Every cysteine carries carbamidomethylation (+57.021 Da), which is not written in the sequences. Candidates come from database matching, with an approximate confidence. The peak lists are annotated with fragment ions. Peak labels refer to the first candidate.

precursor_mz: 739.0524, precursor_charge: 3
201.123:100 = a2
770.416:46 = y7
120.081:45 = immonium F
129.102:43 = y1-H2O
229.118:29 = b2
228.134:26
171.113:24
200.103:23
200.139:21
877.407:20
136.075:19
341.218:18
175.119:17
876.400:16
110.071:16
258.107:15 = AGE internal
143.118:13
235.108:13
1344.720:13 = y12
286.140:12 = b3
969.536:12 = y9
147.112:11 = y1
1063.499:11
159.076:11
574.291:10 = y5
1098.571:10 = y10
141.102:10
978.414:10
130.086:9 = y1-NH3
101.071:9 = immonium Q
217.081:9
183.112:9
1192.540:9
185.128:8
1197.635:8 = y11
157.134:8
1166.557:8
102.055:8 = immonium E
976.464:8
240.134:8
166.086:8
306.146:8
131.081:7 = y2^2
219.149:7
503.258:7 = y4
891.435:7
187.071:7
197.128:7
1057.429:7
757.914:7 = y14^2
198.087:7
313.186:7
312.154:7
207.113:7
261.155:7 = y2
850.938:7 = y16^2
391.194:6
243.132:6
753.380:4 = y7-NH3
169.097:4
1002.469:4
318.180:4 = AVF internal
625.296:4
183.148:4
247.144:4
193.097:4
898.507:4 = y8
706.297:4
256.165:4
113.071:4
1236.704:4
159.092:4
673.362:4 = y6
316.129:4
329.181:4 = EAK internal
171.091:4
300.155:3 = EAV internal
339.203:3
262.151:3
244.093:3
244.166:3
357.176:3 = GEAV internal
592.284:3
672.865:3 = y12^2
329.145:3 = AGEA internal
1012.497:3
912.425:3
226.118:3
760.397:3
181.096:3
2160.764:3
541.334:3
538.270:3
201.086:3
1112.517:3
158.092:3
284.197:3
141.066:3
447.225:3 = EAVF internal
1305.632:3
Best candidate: DLGTGAGEAVFVEAKPVANQNK (99%)
PTMs: none
Elemental formula: C96H155N27O33
Calculated monoisotopic mass: 2214.1281 Da
Mass error: +3.3 ppm
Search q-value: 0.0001
Protein: Low-temperature viability protein ltv1 (NCU04165, Q1K6P5)
Protein positions: 92-113
Measured neutral mass: 2214.135 Da

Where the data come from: Species sampled: Neurospora crassa. Conditions of this sample: strain: FGSC 2489; genotype: wild type; medium: Vogel's salts, pre-grown on 2% sucrose; treatment: glucomannodextrins; dose: 2 mM; time: 2 minute. Digested with trypsin. Acquired on Q Exactive.